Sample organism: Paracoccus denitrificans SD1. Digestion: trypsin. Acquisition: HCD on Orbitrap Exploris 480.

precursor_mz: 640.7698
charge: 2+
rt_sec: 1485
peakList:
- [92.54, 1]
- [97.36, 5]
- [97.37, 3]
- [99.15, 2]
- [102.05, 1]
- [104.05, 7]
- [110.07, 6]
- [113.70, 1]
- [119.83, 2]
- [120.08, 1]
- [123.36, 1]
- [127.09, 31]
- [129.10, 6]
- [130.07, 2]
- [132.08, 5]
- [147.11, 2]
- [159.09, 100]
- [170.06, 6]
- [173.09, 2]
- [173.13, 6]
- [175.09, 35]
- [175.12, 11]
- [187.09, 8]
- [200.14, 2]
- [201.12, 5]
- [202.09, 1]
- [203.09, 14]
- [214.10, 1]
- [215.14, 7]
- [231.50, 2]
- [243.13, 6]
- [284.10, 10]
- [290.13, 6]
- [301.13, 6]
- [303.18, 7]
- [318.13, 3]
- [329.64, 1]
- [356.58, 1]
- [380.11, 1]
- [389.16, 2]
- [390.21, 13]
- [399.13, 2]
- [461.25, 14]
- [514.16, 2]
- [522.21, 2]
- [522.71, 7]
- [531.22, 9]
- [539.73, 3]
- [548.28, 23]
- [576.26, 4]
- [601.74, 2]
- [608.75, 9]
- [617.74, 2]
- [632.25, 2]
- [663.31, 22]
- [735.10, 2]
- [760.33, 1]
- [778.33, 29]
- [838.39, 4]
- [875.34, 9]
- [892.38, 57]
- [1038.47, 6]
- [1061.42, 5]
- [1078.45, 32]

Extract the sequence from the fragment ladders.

Precursor at m/z 640.7698 and 2+, hence neutral mass 1279.525 Da.

y ladder (C-terminus first), start = water + proton (19.018):
y1 175.12: +156.10 = R
y2 303.18: +128.06 = Q
y3 390.21: +87.03 = S
y4 461.25: +71.04 = A
y5 548.28: +87.03 = S
y6 663.31: +115.03 = D
y7 778.33: +115.02 = D
y8 892.38: +114.05 = N
y9 1078.45: +186.07 = W
Step from the final y ion to the whole peptide (MH+): 202.08 = possibly A + M, or C + V, or T + T

b series | from N-terminus | start H+ (1.007):
b2 203.09: +202.08 = possibly A + M, or C + V, or T + T
b3 389.16: +186.07 = W

Putting the steps together: <gap 202.08>WNDDSASQR. This is not a full sequence.

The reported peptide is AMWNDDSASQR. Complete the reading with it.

- AM: calculated 202.078, observed 202.08
Calculated mass 1279.525 Da; observed 1279.525 Da.

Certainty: 99%
Labelled peaks: M immonium = 104.05, W immonium = 159.09, a2+ = 175.09, y1+ = 175.12, b2+ = 203.09, MW-CO internal = 290.13, WN internal = 301.13, y2+ = 303.18, MW internal = 318.13, b3+ = 389.16, y3+ = 390.21, y4+ = 461.25, y9-NH3++ = 531.22, y9++ = 539.73, y5+ = 548.28, prec-NH3++ = 632.25, y6+ = 663.31, y7-H2O+ = 760.33, y7+ = 778.33, y8-NH3+ = 875.34, y8+ = 892.38, y9-NH3+ = 1061.42, y9+ = 1078.45